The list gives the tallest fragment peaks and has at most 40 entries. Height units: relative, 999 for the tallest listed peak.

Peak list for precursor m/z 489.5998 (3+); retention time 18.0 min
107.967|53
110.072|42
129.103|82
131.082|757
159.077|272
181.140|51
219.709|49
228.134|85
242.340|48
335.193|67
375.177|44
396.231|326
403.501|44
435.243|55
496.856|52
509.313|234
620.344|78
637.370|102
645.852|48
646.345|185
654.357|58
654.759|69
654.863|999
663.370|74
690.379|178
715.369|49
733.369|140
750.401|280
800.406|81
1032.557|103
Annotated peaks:
| m/z | ion |
|---|---|
| 131.082 | a2+ |
| 159.077 | b2+ |
| 181.140 | y1+ |
| 396.231 | y4+ |
| 435.243 | b5+ |
| 509.313 | y5+ |
| 620.344 | y6-NH3+ |
| 637.370 | y6+ |
| 645.852 | y14-H2O++ |
| 646.345 | y14-NH3++ |
| 654.863 | y14++ |
| 690.379 | y15++ |
| 733.369 | b9+ |
| 1032.557 | y11+ |
Proposed sequence: SAGGR[+6.0201]PGSGPQLGTGR[+6.0201]
Reliability: 0.99
Precursor mass error: -0.9 ppm | Explained intensity: 75% | Backbone bonds with an ion: 8 of 15 | Taxon: Homo sapiens

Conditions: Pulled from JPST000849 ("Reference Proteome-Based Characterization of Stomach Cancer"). Biological source: Homo sapiens. Experimental condition: strain: SNU-1; material: cells; health: stomach cancer; fraction: fraction 7. Proteolysis: trypsin. MS instrument: Q Exactive | fragmentation: HCD.